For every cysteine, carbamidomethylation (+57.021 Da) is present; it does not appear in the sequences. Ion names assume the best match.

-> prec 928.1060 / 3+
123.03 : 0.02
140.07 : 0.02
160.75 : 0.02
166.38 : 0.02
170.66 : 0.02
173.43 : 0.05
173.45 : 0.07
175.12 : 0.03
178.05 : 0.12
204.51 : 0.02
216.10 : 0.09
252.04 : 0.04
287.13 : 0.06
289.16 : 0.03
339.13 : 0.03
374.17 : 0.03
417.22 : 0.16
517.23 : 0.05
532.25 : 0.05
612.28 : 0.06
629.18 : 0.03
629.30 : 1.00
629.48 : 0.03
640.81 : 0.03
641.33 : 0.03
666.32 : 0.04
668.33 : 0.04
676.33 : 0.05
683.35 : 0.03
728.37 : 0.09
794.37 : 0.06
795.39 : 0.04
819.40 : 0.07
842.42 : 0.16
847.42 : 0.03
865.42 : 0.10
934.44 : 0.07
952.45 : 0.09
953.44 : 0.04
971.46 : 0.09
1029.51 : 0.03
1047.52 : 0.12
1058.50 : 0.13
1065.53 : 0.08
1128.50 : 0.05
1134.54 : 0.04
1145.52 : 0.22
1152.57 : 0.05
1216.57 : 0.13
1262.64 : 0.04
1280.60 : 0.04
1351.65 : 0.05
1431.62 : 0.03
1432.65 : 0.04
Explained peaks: {"175.12": "y1", "289.16": "y2", "417.22": "y3", "532.25": "y4", "629.30": "y5", "728.37": "y6", "842.42": "y7", "971.46": "y8", "1058.50": "y9", "1145.52": "y10", "1216.57": "y11", "1431.62": "y13", "666.32": "b6", "794.37": "b7", "865.42": "b8", "952.45": "b9", "1065.53": "b10", "1152.57": "b11", "1280.60": "b12", "640.81": "b12^2+", "1351.65": "b13", "676.33": "b13^2+", "819.40": "b16^2+", "612.28": "y5-NH3", "953.44": "y8-H2O", "1128.50": "y10-NH3", "847.42": "b8-H2O", "934.44": "b9-H2O", "1047.52": "b10-H2O", "1134.54": "b11-H2O", "1262.64": "b12-H2O", "216.10": "internal-QS", "287.13": "internal-QAS", "374.17": "internal-SQAS"}
Possible identities: {"EALQSHQASISQASQASSENVPDQNR": "99%"}
Modified residues: none | Molecular formula: C111H180N38O46 | Theoretical neutral mass: 2781.2914 Da | Explained intensity: 82% | Cleavages seen: 19 of 25 | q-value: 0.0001

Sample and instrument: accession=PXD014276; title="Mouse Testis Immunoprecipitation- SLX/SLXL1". Taxon: Mus musculus. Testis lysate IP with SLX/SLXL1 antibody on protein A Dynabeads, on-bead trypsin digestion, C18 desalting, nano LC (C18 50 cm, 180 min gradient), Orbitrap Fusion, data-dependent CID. The sample: material: testis lysate; treatment: SLX/SLXL1 antibody immunoprecipitation. The peptides result from digestion with trypsin. Fragmentation by HCD.